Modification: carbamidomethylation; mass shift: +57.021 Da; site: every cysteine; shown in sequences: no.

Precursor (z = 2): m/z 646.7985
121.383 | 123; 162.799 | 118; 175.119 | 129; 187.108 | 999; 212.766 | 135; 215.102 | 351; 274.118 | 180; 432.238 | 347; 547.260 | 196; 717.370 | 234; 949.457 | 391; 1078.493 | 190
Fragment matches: y1 = 175.12, a2 = 187.11, b2 = 215.10, y3 = 432.24, y4 = 547.26, y6 = 717.37, y8 = 949.46, y9 = 1078.49
Possible peptides:
1) DVETMAVDAWR: very high, 99%
Chemical formula: C55H85N15O19S
Monoisotopic mass: 1291.5867 Da
Intensity explained: 84%
Precursor neutral mass: 1291.582 Da

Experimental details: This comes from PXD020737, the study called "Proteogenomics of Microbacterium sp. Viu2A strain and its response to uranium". Sample from Microbacterium sp. The sample: strain: Viu2A. Proteins were digested with trypsin. Instrument of acquisition: Q Exactive HF.